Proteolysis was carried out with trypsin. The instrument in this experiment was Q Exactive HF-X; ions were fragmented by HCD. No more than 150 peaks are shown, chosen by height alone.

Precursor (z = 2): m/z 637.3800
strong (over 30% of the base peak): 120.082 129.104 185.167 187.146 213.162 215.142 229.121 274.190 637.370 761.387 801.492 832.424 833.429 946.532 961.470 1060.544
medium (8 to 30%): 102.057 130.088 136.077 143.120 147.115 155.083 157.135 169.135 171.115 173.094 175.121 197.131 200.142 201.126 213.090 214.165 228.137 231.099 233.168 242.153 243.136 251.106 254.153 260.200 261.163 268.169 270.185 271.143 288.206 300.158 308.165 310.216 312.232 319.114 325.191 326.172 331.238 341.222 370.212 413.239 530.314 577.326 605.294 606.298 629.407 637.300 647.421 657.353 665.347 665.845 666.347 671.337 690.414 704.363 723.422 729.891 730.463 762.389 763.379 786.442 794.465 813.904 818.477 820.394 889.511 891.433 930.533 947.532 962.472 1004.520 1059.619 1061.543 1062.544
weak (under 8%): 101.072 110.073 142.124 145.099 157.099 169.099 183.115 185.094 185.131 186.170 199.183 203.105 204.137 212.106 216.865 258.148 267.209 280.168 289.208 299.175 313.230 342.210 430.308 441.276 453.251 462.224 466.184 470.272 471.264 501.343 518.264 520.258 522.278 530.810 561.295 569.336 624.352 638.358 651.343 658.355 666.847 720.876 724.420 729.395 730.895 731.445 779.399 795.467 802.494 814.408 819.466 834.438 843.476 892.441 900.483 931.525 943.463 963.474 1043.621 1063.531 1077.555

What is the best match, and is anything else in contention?
LTIGAQLSETIK, near certain, 99%

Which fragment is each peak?
| m/z | ion |
|---|---|
| 147.115 | y1 |
| 260.200 | y2 |
| 577.326 | y5 |
| 690.414 | y6 |
| 818.477 | y7 |
| 889.511 | y8 |
| 946.532 | y9 |
| 1059.619 | y10 |
| 530.314 | y10++ |
| 215.142 | b2 |
| 129.104 | y1-H2O |
| 130.088 | y1-NH3 |
| 197.131 | b2-H2O |
| 310.216 | b3-H2O |
| 187.146 | a2 |
| 101.072 | immonium Q |
| 102.057 | immonium E |
| 947.532 | y9 13C |
Probably mixed in: VLVEAGVSEDVR (2+, m/z 636.86): y1 175.121, b2 213.162, y2 274.190, b3 312.232, b4 441.276, y4 518.264, b6 569.336, y5 605.294, y6 704.363, y7 761.387, y8 832.424, y9 961.470, y10 1060.544